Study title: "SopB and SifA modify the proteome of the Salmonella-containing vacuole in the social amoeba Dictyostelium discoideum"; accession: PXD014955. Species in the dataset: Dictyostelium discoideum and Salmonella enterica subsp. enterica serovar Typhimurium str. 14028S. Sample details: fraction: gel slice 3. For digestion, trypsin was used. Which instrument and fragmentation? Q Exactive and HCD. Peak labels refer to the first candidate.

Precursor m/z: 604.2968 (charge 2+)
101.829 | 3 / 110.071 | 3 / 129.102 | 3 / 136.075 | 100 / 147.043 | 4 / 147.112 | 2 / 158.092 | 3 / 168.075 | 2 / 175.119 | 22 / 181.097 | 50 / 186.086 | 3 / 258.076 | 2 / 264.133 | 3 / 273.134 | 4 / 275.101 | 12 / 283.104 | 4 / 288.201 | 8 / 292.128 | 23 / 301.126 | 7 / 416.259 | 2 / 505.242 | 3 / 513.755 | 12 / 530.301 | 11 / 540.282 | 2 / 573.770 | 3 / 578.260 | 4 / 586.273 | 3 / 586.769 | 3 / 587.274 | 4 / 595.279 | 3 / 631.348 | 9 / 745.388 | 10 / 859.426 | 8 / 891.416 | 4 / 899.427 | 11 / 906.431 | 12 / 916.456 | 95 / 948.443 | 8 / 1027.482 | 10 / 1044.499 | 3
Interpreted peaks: 136.075 = imm. Y | 158.092 = y1-NH3 | 175.119 = y1 | 186.086 = int QG | 264.133 = a2 | 275.101 = b2-NH3 | 288.201 = y2 | 292.128 = b2 | 416.259 = y3 | 513.755 = y9-H2O^2 | 530.301 = y4 | 595.279 = precursor-H2O^2 | 631.348 = y5 | 745.388 = y6 | 859.426 = y7 | 899.427 = y8-NH3 | 916.456 = y8 | 1027.482 = y9-NH3 | 1044.499 = y9
Rank 1: YQGNNTNQIR
Confidence: confident, 99%
PTMs: none | Formula: C49H78N18O18 | Precursor error: +4.1 ppm | Cleavages seen: 9 of 9 | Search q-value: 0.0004 | Protein match: Uncharacterized protein (DDB_G0281279, Q54U48) | Organism: Dictyostelium discoideum | Observed mass: 1206.579 Da | Residues whose order the peaks leave open: none